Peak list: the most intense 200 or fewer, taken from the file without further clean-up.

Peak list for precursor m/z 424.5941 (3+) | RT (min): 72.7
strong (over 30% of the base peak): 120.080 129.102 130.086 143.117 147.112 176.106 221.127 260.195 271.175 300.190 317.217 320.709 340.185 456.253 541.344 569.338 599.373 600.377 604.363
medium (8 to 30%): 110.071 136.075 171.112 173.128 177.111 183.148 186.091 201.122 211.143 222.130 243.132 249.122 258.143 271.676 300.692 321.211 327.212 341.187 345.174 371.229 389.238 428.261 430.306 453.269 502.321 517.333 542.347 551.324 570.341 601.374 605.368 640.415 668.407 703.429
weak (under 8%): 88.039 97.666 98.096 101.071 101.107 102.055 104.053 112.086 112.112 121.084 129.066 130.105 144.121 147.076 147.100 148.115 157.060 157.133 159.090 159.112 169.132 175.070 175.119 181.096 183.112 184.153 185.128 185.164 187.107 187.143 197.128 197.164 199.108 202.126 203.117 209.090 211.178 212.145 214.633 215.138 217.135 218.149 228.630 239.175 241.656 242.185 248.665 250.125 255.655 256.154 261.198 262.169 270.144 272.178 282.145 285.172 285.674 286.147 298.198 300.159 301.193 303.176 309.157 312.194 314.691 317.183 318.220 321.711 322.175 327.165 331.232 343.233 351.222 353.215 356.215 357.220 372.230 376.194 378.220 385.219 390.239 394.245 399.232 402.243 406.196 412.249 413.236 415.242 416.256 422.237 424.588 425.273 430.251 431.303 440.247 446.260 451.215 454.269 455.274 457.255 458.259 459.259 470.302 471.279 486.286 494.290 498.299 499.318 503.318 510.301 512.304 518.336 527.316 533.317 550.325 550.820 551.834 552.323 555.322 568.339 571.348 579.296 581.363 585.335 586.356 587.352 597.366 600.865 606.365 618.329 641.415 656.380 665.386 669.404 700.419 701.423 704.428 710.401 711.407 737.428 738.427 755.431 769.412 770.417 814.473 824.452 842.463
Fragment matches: 147.11 is y(1), 260.20 is y(2), 317.22 is y(3), 159.11 is y(3) 2+, 430.31 is y(4), 517.33 is y(5), 604.36 is y(6), 703.43 is y(7), 551.32 is y(10) 2+, 600.87 is y(11) 2+, 171.11 is b(2), 327.21 is b(3), 456.25 is b(4), 228.63 is b(4) 2+, 569.34 is b(5), 285.17 is b(5) 2+, 668.41 is b(6), 755.43 is b(7), 378.22 is b(7) 2+, 842.46 is b(8), 129.10 is y(1)-H2O, 130.09 is y(1)-NH3, 242.19 is y(2)-H2O, 300.19 is y(3)-NH3, 499.32 is y(5)-H2O, 586.36 is y(6)-H2O, 737.43 is b(7)-H2O, 824.45 is b(8)-H2O, 143.12 is a(2), 428.26 is a(4), 541.34 is a(5), 640.42 is a(6), 814.47 is a(8), 258.14 is internal SLG, 345.17 is internal SSLG, 371.23 is internal SLGL, 385.22 is internal VRE, 399.23 is internal REL, 498.30 is internal VREL, 101.11 is imm(K), 102.06 is imm(E), 112.09 is imm(R-NH3), 130.11 is y(1)-H2O 13C, 144.12 is a(2) 13C, 148.12 is y(1) 13C, 261.20 is y(2) 13C, 285.67 is b(5) 2+ 13C, 301.19 is y(3)-NH3 13C, 318.22 is y(3) 13C, 372.23 is internal SLGL 13C, 457.26 is b(4) 13C, 458.26 is b(4) 13C2, 459.26 is b(4) 13C3, 518.34 is y(5) 13C, 542.35 is a(5) 13C, 570.34 is b(5) 13C, 571.35 is b(5) 13C2, 605.37 is y(6) 13C, 606.37 is y(6) 13C2, 641.42 is a(6) 13C, 704.43 is y(7) 13C, 738.43 is b(7)-H2O 13C
First choice: AVRELVSSLGLK (99%)
Mods: none
Monoisotopic mass: 1270.7609 Da
Mass error: -0.3 ppm
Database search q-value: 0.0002
Order not fixed by the main ion series: none

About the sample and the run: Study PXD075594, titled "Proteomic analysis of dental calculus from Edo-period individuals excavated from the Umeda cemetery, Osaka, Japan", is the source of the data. The sample: organism: Homo sapiens; material: dental calculus (archaeological). Protein cleavage by trypsin. MS instrument: Q Exactive Plus | fragmentation: HCD.